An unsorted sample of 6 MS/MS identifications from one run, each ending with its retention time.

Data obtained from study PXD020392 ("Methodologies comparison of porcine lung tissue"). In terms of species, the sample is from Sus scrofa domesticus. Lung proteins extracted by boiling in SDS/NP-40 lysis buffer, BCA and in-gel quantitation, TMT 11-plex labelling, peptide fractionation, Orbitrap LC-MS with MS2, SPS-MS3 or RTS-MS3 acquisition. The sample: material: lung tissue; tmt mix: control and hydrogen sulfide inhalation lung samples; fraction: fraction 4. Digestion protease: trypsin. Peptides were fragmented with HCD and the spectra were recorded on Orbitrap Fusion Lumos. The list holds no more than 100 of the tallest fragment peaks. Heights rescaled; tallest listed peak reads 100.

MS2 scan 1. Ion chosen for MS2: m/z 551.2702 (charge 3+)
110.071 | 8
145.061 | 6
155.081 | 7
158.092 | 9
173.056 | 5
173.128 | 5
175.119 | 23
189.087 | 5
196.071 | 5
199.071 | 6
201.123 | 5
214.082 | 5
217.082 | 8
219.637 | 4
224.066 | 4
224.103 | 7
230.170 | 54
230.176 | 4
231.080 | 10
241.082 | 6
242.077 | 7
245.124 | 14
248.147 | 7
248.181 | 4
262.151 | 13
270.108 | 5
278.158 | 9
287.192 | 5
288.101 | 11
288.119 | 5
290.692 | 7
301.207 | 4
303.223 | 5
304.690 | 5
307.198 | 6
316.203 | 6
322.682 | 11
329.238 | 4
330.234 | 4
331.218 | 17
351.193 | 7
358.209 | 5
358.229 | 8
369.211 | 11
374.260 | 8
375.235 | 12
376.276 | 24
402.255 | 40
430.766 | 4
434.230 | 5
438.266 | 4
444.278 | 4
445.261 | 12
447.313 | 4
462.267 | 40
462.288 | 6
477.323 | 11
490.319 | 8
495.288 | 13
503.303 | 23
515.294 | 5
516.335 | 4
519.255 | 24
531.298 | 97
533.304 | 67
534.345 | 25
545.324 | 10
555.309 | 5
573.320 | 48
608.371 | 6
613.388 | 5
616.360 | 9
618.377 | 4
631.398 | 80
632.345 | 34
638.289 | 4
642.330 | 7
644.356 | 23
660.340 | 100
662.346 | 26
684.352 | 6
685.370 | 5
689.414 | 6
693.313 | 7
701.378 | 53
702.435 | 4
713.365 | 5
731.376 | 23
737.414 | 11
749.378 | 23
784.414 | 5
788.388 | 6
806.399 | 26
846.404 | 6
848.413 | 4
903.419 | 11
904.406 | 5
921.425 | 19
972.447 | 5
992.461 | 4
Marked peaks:
660.34	b4
531.30	b3
533.30	y5
230.17	intact tag
462.27	y4
402.26	b2
632.35	a4
662.35	y6
806.40	y8
503.30	a3
175.12	y1
731.38	b5
749.38	y7
921.43	y9
331.22	b1
245.12	y2-NH3
262.15	y2
375.24	y3
903.42	b7
158.09	y1-NH3
374.26	a2
217.08	int. SE
642.33	b4-H2O
846.40	b6
145.06	int. GS
788.39	y8-H2O
199.07	int. SE-H2O
288.12	int. SEA
189.09	int. SE-CO
358.21	y3-NH3
515.29	y5-H2O
972.45	b8-H2O
201.12	int. SL
303.22	a1
173.06	int. N(+0.98)G
173.13	int. SL-CO
904.41	y9-NH3
713.37	b5-H2O
270.11	int. SEA-H2O
992.46	y10
Putative peptide: (+229.16)-TAEEAN(+0.98)GSEASLSR (99%)
Eluted at 58.3 min

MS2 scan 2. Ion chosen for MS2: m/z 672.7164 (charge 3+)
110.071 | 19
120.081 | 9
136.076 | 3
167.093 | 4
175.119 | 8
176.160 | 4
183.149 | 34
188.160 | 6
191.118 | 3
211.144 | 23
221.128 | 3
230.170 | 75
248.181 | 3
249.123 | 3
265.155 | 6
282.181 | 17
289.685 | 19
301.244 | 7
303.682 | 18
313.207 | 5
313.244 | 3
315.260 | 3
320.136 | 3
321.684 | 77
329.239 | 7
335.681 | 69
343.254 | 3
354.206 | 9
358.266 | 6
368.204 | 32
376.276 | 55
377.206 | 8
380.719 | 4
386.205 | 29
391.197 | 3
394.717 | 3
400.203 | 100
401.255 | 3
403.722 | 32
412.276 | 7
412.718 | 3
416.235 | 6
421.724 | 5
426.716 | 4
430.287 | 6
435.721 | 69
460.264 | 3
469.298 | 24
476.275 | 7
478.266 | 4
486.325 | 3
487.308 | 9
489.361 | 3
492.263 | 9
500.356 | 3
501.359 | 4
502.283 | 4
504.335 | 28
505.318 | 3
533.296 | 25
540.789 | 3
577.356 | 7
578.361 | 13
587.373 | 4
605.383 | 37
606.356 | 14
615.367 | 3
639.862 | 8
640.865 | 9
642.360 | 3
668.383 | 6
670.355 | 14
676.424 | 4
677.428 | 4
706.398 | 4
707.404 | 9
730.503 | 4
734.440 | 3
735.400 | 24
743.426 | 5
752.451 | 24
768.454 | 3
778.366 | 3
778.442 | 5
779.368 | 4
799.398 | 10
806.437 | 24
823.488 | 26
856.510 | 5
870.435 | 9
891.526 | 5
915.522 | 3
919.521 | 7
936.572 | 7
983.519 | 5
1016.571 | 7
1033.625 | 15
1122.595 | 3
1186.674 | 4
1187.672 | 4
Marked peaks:
400.20	b5^2+
230.17	intact tag
435.72	b6^2+
335.68	b4^2+
376.28	y1
605.38	y3
183.15	int. LP-CO
504.34	y2
823.49	y5
533.30	b3
469.30	b3-CH4SO
752.45	y4
735.40	b5-CH4SO
806.44	b6-CH4SO
211.14	int. LP
110.07	H immonium
282.18	int. ALP
1033.63	y7
670.36	b4
606.36	b4-CH4SO
799.40	b5
870.44	b6
487.31	y2-NH3
492.26	b7^2+
120.08	F immonium
377.21	b1
936.57	y6
919.52	b7-CH4SO
476.28	b2
412.28	b2-CH4SO
1016.57	b8-CH4SO
358.27	y1-H2O
983.52	b7
587.37	y3-H2O
426.72	b6-H2O^2+
642.36	a4
391.20	b5-H2O^2+
221.13	int. FT-CO
540.79	b8^2+
486.33	y2-H2O
249.12	int. FT
734.44	y4-H2O
Putative peptide: (+229.16)-M(+15.99)VGHEALPLAFTQK(+229.16) (99%)
Eluted at 113.6 min

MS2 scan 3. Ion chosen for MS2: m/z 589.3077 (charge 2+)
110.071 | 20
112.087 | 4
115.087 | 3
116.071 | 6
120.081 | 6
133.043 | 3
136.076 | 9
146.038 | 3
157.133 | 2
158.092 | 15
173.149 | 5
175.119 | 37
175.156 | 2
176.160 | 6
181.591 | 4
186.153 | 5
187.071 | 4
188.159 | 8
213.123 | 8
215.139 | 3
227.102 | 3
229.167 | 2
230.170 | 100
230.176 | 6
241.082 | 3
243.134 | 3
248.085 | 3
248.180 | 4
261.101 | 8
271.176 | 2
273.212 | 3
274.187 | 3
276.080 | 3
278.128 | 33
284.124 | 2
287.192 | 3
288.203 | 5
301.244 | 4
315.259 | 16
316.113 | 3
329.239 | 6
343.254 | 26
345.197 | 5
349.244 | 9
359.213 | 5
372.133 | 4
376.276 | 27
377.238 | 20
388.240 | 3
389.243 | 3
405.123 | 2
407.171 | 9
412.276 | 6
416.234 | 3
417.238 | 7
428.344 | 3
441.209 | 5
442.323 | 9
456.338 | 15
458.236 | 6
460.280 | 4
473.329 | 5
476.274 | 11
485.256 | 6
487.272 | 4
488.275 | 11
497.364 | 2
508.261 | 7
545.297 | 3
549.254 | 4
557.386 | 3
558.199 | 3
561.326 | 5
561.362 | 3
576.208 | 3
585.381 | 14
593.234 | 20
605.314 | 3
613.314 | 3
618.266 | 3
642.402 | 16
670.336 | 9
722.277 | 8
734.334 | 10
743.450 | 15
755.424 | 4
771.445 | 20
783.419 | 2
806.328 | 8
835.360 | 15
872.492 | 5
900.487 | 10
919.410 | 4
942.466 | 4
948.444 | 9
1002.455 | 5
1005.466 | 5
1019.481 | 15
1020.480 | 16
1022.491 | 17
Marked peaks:
230.17	intact tag
175.12	y1
278.13	y2
343.25	b1
593.23	y5
771.45	b5
315.26	a1
642.40	b4
835.36	y7
743.45	a5
456.34	b2
158.09	y1-NH3
585.38	b3
900.49	b6
407.17	y3
261.10	y2-NH3
722.28	y6
872.49	a6
112.09	R-NH3 immonium
316.11	int. EGE
576.21	y5-NH3
428.34	a2
557.39	a3
Putative peptide: (+229.16)-LLEGEECR (99%)
Eluted at 101.6 min

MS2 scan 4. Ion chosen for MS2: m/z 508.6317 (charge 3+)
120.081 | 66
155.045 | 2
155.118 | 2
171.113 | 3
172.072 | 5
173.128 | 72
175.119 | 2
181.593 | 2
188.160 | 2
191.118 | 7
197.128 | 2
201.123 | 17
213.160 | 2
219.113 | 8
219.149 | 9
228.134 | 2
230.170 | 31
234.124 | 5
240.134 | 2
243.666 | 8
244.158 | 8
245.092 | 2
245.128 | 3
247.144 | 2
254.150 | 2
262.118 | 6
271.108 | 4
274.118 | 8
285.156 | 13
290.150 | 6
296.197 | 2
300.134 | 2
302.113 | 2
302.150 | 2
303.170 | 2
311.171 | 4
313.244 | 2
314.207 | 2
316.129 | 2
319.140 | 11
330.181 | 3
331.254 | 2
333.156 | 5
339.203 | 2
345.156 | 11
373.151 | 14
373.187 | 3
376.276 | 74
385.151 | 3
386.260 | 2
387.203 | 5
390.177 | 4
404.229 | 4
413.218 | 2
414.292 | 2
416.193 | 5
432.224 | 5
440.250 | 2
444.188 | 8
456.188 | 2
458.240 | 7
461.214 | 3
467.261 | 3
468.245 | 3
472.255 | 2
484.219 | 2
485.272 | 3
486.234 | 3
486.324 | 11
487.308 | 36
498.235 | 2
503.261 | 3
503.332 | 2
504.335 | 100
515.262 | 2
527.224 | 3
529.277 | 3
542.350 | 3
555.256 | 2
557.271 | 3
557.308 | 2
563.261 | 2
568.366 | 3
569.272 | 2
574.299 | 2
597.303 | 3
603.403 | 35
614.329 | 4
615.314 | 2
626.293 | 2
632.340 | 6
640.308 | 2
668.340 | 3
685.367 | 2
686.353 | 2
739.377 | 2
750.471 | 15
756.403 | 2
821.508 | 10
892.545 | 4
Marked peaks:
504.34	y2
376.28	y1
173.13	a2
120.08	F immonium
487.31	y2-NH3
603.40	y3
230.17	intact tag
201.12	b2
750.47	y4
285.16	int. LGN
486.32	y2-H2O
319.14	int. GNF
821.51	y5
219.15	int. FV-CO
219.11	int. FA
244.16	y2-NH3^2+
191.12	int. FA-CO
632.34	b6
290.15	int. FAA
262.12	int. NF
432.22	int. LGNF
333.16	int. NFA
172.07	int. GN
234.12	int. NF-CO
614.33	b6-H2O
892.55	y6
404.23	y9^3+
390.18	int. GNFA
468.25	b5-NH3
485.27	b5
171.11	int. LG
467.26	b5-H2O
685.37	b7-H2O
247.14	int. FV
615.31	b6-NH3
228.13	int. VQ
213.16	int. VL
314.21	b3
756.40	b8-H2O
686.35	b7-NH3
296.20	b3-H2O
Putative peptide: TVLGNFAAFVQK(+229.16) (99%)
Eluted at 144.8 min

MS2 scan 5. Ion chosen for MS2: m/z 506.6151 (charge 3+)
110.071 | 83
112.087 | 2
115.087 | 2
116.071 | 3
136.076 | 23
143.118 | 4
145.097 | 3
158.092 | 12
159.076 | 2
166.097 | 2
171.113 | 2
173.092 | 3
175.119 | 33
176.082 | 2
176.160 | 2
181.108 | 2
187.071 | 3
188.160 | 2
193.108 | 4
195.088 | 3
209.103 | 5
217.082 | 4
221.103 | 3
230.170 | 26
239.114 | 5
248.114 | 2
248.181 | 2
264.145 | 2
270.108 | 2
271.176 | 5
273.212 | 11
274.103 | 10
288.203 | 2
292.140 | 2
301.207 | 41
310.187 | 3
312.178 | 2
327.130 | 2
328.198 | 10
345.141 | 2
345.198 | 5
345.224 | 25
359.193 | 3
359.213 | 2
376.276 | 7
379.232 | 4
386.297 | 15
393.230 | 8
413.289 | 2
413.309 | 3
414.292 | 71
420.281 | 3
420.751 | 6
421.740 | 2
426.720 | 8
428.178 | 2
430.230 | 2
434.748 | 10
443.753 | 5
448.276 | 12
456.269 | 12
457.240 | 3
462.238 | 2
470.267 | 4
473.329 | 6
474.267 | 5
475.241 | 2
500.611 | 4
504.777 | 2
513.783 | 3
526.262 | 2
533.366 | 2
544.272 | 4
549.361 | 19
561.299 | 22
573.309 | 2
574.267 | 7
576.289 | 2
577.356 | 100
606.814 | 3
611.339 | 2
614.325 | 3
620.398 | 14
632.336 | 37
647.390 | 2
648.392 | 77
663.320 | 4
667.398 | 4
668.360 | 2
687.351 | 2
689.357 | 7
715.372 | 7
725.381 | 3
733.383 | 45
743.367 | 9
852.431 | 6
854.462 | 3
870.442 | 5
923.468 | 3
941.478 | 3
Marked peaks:
577.36	b3
110.07	H immonium
648.39	b4
414.29	b2
733.38	y7
301.21	b1
632.34	y6
175.12	y1
230.17	intact tag
345.22	y3
136.08	Y immonium
561.30	y5
549.36	a3
386.30	a2
620.40	a4
158.09	y1-NH3
273.21	a1
328.20	y3-NH3
274.10	int. SEG
434.75	b6-H2O^2+
426.72	y8-H2O^2+
393.23	b5^2+
715.37	y7-H2O
852.43	y8-H2O
271.18	y2-NH3
209.10	int. AH
239.11	int. HT
443.75	b6^2+
474.27	y4
870.44	y8
143.12	int. GL-CO
470.27	b7-H2O^2+
500.61	prec-H2O^3+
217.08	int. SE
544.27	y5-NH3
513.78	b8-H2O^2+
614.33	y6-H2O
923.47	y9-H2O
145.10	int. TA-CO
457.24	y4-NH3
221.10	int. HT-H2O
187.07	int. EG
941.48	y9
606.81	b10-H2O^2+
173.09	int. TA
181.11	int. AH-CO
345.14	int. ASEG
112.09	R-NH3 immonium
171.11	int. GL
288.20	y2
159.08	int. AS
462.24	y9-H2O^2+
Putative peptide: (+229.16)-AIYAHTASEGLR (99%)
Eluted at 65.3 min

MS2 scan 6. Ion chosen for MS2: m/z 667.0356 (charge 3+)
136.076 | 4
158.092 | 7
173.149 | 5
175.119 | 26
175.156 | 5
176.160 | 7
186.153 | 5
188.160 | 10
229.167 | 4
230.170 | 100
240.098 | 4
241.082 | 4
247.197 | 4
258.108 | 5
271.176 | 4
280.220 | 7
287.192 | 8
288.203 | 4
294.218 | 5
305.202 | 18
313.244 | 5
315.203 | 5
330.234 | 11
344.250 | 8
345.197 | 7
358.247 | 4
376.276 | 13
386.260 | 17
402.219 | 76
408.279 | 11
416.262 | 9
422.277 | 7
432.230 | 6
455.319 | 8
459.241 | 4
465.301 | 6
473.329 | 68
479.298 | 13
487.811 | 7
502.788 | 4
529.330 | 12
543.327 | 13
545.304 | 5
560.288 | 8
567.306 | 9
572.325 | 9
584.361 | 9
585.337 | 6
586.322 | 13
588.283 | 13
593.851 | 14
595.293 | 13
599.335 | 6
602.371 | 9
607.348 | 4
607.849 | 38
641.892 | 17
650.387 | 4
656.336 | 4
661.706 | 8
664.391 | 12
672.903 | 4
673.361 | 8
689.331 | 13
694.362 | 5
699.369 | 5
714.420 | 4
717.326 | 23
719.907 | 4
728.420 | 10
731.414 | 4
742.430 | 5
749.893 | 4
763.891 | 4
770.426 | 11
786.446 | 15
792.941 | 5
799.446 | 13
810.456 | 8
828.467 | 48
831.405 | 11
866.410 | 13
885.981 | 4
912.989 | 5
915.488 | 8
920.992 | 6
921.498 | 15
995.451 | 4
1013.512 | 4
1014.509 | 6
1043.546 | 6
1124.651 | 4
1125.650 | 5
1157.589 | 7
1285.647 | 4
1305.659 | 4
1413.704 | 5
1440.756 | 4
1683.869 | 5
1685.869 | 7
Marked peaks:
230.17	intact tag
402.22	b2
473.33	y2
828.47	y5
717.33	b5
641.89	y7^2+
588.28	b4
799.45	y10^2+
586.32	b7^2+
689.33	a5
376.28	y1
602.37	y3
584.36	y3-H2O
810.46	y5-H2O
287.19	b1
455.32	y2-H2O
560.29	a4
699.37	b9^2+
763.89	b10^2+
459.24	b3
731.41	y4
Putative peptide: (+229.16)-GN(+0.98)GEEPK(+229.16)PEEPK(+229.16) (99%)
Eluted at 64.1 min